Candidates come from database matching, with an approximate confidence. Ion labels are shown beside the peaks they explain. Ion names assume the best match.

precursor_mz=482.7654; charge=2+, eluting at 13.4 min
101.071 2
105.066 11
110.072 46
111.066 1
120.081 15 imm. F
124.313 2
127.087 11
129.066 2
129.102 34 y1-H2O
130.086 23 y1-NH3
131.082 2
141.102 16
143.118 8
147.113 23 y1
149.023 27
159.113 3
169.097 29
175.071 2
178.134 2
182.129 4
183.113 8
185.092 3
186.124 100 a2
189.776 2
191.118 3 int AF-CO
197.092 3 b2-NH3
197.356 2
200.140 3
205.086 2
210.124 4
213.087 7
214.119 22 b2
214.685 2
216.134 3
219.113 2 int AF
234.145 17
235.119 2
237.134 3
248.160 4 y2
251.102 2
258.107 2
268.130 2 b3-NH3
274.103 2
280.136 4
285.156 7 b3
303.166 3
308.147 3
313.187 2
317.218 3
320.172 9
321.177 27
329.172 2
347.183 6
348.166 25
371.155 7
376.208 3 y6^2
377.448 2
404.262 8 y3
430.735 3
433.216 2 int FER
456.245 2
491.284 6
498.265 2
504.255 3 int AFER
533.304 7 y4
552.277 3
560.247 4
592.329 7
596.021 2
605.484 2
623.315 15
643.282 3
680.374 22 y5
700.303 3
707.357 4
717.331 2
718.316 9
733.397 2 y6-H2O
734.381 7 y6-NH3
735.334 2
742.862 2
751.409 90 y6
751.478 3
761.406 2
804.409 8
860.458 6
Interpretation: NVAFERTK [very high]
Mass error: +2.6 ppm
Backbone bonds with an ion: 6 of 7
From protein: Ankyrin repeat domain-containing protein 13A (Ankrd13a, Q80UP5)
Organism: Mus musculus
Measured neutral mass: 963.516 Da

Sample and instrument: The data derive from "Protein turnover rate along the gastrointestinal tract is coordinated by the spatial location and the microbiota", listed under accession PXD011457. The sample was taken from Mus musculus. Recorded for this sample: fraction: SAX fraction pH 11. The proteins underwent trypsin digestion. Fragment ions were generated by HCD.